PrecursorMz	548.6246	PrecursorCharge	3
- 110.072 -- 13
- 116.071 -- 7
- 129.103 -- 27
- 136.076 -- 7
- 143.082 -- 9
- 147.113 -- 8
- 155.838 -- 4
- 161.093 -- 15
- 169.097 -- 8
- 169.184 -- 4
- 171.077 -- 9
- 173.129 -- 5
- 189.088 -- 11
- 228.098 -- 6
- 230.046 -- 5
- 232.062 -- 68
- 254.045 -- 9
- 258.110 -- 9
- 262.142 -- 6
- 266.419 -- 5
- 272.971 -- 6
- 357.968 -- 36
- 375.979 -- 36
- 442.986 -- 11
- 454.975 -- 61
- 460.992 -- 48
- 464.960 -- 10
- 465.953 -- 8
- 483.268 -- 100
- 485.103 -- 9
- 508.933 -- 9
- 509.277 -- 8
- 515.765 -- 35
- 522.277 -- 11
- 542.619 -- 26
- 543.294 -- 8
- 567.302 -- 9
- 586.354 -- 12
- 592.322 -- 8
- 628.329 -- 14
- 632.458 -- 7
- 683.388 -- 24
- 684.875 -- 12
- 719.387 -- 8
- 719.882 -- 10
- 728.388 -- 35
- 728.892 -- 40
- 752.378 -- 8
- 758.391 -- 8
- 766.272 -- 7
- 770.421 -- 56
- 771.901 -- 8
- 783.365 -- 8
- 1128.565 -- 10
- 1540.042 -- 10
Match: TSSLKGYHSSLPNPR (confidence 99%)
PTMs: none | Bonds covered: 7 of 14 | Protein: Semaphorin-7A (SEMA7A, O75326) | Residues: 348-362 | Species: Homo sapiens | Observed mass: 1642.852 Da | Order not fixed by the main ion series: K5-H8, S10-L11, P12-R15
Peak annotations: 110.07 -> imm(H) | 136.08 -> imm(Y) | 161.09 -> a2 | 171.08 -> b2-H2O | 189.09 -> b2 | 258.11 -> b3-H2O | 483.27 -> y4 | 542.62 -> prec-H2O^3 | 628.33 -> y11^2 | 683.39 -> y6 | 684.88 -> y12^2 | 719.39 -> y13-H2O^2 | 719.88 -> y13-NH3^2 | 728.39 -> y13^2 | 728.89 -> y13^2 M+1 | 770.42 -> y7 | 771.90 -> y14^2

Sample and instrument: Taxon: Homo sapiens. Proteins were subjected to digestion with trypsin. The fragmentation method was HCD.